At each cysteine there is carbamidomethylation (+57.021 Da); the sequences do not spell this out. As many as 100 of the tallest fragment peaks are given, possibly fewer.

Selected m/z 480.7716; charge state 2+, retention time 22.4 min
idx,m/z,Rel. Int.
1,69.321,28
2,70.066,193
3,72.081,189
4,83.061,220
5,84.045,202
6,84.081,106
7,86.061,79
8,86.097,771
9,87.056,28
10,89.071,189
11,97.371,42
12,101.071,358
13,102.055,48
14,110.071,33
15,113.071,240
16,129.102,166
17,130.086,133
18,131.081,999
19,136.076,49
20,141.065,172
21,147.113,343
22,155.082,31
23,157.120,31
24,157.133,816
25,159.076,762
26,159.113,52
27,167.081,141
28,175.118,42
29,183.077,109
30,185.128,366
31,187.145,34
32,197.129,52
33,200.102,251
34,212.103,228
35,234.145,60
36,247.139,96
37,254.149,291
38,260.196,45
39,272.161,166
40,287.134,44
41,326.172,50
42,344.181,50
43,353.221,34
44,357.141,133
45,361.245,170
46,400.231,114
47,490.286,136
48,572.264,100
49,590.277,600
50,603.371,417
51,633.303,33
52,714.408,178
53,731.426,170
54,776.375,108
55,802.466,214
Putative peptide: ASAQLETIK
Assignment confidence: 0.99
Mods: none
Calculated monoisotopic mass: 959.5288 Da
Precursor mass error: -0.1 ppm
Bonds covered: 7 of 8
Taxon: Escherichia coli
Precursor neutral mass: 959.529 Da
Residues whose order the peaks leave open: A1-S2
Peaks accounted for:
- 147.113: y1
- 260.196: y2
- 361.245: y3
- 490.286: y4
- 603.371: y5
- 731.426: y6
- 802.466: y7
- 159.076: b2
- 129.102: y1-H2O
- 130.086: y1-NH3
- 714.408: y6-NH3
- 141.065: b2-H2O
- 212.103: b3-H2O
- 131.081: a2
- 200.102: internal AQ
- 287.134: internal SAQ
- 326.172: internal LET-H2O
- 344.181: internal LET
- 84.045: imm E-H2O
- 84.081: imm K-NH3
- 86.097: imm L/I
- 101.071: imm Q
- 102.055: imm E

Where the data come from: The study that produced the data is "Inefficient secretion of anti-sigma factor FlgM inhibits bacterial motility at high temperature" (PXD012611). The sample under study is from Escherichia coli. Enzymatic digestion was performed using trypsin. For these measurements the instrument was Q Exactive.